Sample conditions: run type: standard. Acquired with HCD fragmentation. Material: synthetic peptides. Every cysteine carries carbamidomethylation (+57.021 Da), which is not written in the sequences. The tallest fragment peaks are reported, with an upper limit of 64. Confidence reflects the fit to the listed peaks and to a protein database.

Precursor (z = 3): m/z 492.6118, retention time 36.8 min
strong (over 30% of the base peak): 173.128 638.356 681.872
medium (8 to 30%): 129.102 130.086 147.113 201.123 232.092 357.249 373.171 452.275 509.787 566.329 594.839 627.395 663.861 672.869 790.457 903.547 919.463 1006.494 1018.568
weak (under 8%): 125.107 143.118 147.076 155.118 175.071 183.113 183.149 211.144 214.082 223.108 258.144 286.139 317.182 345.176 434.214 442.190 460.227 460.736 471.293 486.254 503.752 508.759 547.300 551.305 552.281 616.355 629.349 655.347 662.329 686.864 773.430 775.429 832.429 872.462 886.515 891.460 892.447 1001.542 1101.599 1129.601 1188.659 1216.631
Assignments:
y1-H2O 129.102
y1-NH3 130.086
SS-CO internal 147.076
y1 147.113
a2 173.128
SS internal 175.071
b2-H2O 183.113
PL-CO internal 183.149
b2 201.123
PL internal 211.144
SSG-H2O internal 214.082
SSG internal 232.092
SGL internal 258.144
GLD internal 286.139
a4 317.182
b4 345.176
y3 357.249
SGLD internal 373.171
YRN internal 434.214
y7²⁺ 452.275
y4 471.293
y8²⁺ 509.787
IYRN internal 547.300
y9²⁺ 566.329
y10²⁺ 594.839
y5 627.395
y11-H2O²⁺ 629.349
y11²⁺ 638.356
y12-H2O²⁺ 672.869
y12²⁺ 681.872
y6-NH3 773.430
y6 790.457
y7-NH3 886.515
y7 903.547
y8-NH3 1001.542
y8 1018.568
b11 1216.631
Candidates:
1. LSSGLDIYRNPLK, confident
Molecular formula: C66H110N18O20
Matched intensity: 78%
Cleavages seen: 12 of 12
Observed mass: 1474.814 Da